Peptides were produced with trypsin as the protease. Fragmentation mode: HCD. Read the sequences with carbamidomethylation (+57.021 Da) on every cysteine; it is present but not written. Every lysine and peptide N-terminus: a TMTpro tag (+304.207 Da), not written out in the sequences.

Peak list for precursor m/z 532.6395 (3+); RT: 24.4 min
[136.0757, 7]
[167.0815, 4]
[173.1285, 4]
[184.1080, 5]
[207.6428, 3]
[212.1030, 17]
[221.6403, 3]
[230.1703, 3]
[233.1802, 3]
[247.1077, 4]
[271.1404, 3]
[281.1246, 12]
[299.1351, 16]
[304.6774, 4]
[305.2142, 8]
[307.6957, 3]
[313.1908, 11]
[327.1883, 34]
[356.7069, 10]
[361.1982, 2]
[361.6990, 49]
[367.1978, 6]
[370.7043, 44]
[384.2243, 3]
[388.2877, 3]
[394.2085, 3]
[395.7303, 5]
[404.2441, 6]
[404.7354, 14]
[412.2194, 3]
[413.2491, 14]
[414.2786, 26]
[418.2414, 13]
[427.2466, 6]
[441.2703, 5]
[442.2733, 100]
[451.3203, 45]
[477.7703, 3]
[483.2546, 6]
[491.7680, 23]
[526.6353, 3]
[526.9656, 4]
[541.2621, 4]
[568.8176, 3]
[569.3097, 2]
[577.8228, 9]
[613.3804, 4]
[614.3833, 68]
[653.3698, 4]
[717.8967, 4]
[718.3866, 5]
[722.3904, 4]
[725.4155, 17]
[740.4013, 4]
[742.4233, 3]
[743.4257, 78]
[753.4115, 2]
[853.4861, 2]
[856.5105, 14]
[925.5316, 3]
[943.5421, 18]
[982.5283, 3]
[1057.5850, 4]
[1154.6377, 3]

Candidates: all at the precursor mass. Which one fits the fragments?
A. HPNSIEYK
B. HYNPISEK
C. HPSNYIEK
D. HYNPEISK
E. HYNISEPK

A, peptide HPNSIEYK. Number of matched b and y ions: 19 for A, 5 for B, 9 for C, 5 for D and 5 for E.

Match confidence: secure
Annotation: b1 at 442.2733; y3 at 743.4257; y2 at 614.3833; b4-H2O(2+) at 361.6990; y1 at 451.3203; b4(2+) at 370.7043; b3(2+) at 327.1883; a1 at 414.2786; b6(2+) at 491.7680; y5 at 943.5421; int(PN) at 212.1030; y3-H2O at 725.4155; int(PNS) at 299.1351; y4 at 856.5105; b5-H2O(2+) at 418.2414; int(PNS-H2O) at 281.1246; y7(2+) at 577.8228; cleaved tag at 305.2142; Imm-Y at 136.0757; b5(2+) at 427.2466; b6-NH3(2+) at 483.2546; int(PN-CO) at 184.1080; int(PNSIE) at 541.2621; y6 at 1057.5850; b4 at 740.4013; b4-H2O at 722.3904; precursor-NH3(3+) at 526.9656; b3 at 653.3698; b6 at 982.5283; y7 at 1154.6377; y5-H2O at 925.5316; y7-H2O(2+) at 568.8176; precursor-H2O(3+) at 526.6353; b1(2+) at 221.6403; int(PNSI) at 412.2194; y2(2+) at 307.6957; b5 at 853.4861; y7-NH3(2+) at 569.3097